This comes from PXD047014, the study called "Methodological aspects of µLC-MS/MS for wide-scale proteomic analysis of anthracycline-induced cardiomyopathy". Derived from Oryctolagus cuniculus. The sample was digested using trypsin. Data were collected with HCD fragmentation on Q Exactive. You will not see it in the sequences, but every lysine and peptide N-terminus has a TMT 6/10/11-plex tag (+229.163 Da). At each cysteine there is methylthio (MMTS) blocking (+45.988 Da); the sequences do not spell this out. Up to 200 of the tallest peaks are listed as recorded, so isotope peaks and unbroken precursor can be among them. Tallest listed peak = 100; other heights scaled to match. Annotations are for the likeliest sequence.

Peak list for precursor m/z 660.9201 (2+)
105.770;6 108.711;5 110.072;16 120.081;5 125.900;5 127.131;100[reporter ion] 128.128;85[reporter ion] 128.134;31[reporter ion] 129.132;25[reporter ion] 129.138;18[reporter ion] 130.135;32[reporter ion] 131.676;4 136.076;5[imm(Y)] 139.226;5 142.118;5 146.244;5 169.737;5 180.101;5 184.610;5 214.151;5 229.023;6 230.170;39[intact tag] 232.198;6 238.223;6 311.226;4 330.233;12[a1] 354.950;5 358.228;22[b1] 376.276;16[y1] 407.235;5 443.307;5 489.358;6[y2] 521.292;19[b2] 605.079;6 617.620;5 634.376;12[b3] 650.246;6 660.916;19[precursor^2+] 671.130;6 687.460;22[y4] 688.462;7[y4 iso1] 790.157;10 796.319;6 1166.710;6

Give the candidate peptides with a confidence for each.
QYLPTIK
Assignment confidence: 95%
Also possible: none

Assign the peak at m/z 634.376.
The peak at m/z 634.376 is b3: the first 3 residues (QYL), charge 1+.